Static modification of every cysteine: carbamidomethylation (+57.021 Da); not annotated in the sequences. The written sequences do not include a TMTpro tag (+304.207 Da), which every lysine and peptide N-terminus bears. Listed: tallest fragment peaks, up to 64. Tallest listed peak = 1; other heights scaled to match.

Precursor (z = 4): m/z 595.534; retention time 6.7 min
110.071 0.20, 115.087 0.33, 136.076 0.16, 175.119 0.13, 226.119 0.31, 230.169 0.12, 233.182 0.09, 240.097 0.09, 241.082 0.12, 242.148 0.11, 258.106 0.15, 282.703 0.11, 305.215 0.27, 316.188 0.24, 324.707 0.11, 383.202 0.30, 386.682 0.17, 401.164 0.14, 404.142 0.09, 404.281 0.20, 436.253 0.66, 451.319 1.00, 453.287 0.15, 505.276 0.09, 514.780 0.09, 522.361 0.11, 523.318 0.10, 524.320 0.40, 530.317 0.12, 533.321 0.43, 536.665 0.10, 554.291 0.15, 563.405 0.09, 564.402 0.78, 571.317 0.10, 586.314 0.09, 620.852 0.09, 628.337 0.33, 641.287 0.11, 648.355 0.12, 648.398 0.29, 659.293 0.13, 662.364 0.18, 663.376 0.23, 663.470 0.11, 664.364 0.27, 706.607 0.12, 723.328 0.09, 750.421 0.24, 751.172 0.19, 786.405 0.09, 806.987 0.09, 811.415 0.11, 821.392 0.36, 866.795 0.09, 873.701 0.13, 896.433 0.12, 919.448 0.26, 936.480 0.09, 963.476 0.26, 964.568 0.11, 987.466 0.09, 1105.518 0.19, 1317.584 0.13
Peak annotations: y1 175.119, y5 571.317, y6 628.337, y7^2 383.202, y8 896.433, y11 1317.584, y11^2 659.293, y12^2 723.328, b1 436.253, b4 821.392, y5-NH3 554.291, imm H 110.071, imm Y 136.076, tag ion 305.215
ID: MCPQLQQ(deam)YEMHGPEGLR
ID confidence: 95%
Modifications: deamidation on Q7
Monoisotopic mass: 2378.1142 Da
Backbone bonds with an ion: 9 of 16
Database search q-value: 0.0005
Residues the ladder does not order: C2-Q4, Q7-E9, P13-L16

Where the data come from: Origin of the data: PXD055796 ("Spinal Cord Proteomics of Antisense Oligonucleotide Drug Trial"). The analysed material came from Homo sapiens. Sample conditions: run type: fraction series; material: spinal cord tissue; extract: high-pH reversed-phase peptide fraction; fraction: 62. The peptides result from digestion with trypsin. Spectra were recorded on Orbitrap Astral using HCD fragmentation.